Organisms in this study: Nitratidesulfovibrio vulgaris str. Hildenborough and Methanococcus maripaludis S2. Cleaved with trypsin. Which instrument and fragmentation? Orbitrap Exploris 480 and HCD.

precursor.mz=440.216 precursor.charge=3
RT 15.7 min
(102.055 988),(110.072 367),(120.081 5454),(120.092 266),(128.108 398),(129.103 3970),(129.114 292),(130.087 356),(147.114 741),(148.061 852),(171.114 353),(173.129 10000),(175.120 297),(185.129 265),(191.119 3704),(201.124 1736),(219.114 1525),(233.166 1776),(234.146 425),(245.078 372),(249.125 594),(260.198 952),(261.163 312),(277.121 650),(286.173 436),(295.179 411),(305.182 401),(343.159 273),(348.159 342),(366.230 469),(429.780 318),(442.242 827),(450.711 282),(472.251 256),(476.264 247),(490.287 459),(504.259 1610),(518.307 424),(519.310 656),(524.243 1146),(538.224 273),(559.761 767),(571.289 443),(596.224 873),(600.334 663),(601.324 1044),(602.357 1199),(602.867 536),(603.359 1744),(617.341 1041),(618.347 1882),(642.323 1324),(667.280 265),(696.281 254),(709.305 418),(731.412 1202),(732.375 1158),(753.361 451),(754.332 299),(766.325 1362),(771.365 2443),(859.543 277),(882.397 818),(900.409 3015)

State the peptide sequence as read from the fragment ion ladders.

Given a precursor m/z of 440.216 and a charge of 3+, the neutral mass equals 1317.626 Da.

y ladder, starting at 19.018 for water plus a proton, read from the C-terminus:
y1 147.114: +128.096 = K
y2 234.146: +87.032 = S
y3 305.182: +71.036 = A
y4 442.242: +137.060 = H
y5 571.289: +129.047 = E
y6 642.323: +71.034 = A
y7 771.365: +129.042 = E
y8 900.409: +129.044 = E
Spacing between the final y ion and MH+: 418.22 = an unassigned stretch

Result: <418.22>EEAEHASK, incomplete where a mass is shown.

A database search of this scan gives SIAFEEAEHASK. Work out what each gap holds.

418.22 Da is SIAF, whose residues add up to 418.222.
The whole peptide comes to 1317.620 Da, against 1317.626 measured.

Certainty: 99%
Fragment assignments: E immonium = 102.06, H immonium = 110.07, F immonium = 120.08, y1-H2O = 129.10, y1-NH3 = 130.09, y1 = 147.11, a2 = 173.13, internal-IA = 185.13, internal-AF-CO = 191.12, b2 = 201.12, internal-AF = 219.11, y2 = 234.15, internal-FE-CO = 249.13, internal-FE = 277.12, y3 = 305.18, internal-AFE = 348.16, y4 = 442.24, y8 2+ = 450.71, y9 2+ = 524.24, y10 2+ = 559.76, y5 = 571.29, y6 = 642.32, y7-H2O = 753.36, y7 = 771.37, y8-H2O = 882.40, y8 = 900.41